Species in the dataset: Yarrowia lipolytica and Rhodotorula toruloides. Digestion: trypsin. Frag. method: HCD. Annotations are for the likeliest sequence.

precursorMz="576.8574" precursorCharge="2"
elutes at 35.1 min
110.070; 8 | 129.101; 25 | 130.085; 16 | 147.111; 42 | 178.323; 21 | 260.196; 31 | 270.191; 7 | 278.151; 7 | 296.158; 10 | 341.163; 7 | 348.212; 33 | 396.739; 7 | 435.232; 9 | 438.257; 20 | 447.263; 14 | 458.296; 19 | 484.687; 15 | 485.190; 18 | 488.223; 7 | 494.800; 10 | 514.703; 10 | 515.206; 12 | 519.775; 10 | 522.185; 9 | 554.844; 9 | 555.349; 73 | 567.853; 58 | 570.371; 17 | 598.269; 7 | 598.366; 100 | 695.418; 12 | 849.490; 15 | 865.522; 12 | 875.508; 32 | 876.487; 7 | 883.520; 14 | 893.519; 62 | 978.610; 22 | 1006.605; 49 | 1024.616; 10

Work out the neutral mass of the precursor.
Neutral mass: 1151.700 Da; formula: (m/z − 1.00728) × 2.

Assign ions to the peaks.
129.101 (y1-H2O+), 130.085 (y1-NH3+), 147.111 (y1+), 260.196 (y2+), 270.191 (b2+), 278.151 (internal PPT-H2O), 296.158 (internal PPT), 348.212 (b6++), 396.739 (b7++), 438.257 (b8-H2O++), 447.263 (b8++), 458.296 (y4+), 494.800 (b9-H2O++), 555.349 (y5+), 567.853 (prec-H2O++), 570.371 (a5+), 598.366 (b5+), 695.418 (b6+), 865.522 (a8+), 875.508 (b8-H2O+), 876.487 (b8-NH3+), 883.520 (y8+), 893.519 (b8+), 978.610 (a9+), 1006.605 (b9+)

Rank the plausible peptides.
* LRQSLPPTLK, 99%

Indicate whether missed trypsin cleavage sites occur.
The count is 1, after R2.

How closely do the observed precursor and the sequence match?
Taking 576.8586 as the calculated m/z, the error equals -2.1 ppm.

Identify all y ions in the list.
y1, y2, y4, y5 and y8.

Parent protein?
Ribosomal protein L38e (Rt10032_c12g4798, A0A511KK78, Rhodotorula toruloides), residues 75 to 84; number of other genes with the same peptide: 2.